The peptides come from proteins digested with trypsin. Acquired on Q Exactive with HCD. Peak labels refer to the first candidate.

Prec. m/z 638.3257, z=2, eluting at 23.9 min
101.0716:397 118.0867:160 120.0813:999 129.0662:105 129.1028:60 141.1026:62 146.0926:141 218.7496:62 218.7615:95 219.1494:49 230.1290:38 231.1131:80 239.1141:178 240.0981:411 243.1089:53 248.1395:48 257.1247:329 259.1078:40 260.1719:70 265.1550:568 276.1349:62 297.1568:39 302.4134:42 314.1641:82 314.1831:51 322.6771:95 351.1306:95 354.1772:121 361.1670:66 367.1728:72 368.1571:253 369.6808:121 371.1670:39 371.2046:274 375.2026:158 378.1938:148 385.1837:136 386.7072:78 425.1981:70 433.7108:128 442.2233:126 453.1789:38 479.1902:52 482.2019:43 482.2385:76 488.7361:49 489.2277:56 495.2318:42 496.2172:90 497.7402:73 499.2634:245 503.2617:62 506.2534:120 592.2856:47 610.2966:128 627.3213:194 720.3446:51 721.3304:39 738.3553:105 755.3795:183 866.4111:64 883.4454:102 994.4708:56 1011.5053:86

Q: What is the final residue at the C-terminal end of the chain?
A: V, that is, valine.

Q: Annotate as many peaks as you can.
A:
- 118.0867: y(1)
- 265.1550: y(2)
- 371.2046: b(2)
- 499.2634: b(3)
- 627.3213: b(4)
- 314.1641: b(4)++
- 755.3795: b(5)
- 378.1938: b(5)++
- 883.4454: b(6)
- 442.2233: b(6)++
- 1011.5053: b(7)
- 506.2534: b(7)++
- 375.2026: y(3)-H2O
- 503.2617: y(4)-H2O
- 354.1772: b(2)-NH3
- 482.2385: b(3)-NH3
- 610.2966: b(4)-NH3
- 738.3553: b(5)-NH3
- 369.6808: b(5)-NH3++
- 866.4111: b(6)-NH3
- 433.7108: b(6)-NH3++
- 994.4708: b(7)-NH3
- 497.7402: b(7)-NH3++
- 248.1395: internal QF-CO
- 257.1247: internal QQ
- 276.1349: internal QF
- 385.1837: internal QQQ
- 101.0716: Q immonium
- 120.0813: F immonium

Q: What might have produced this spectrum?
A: K(gg)QQQQQQFV
ID confidence: high

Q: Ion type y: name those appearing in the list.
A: y1 and y2.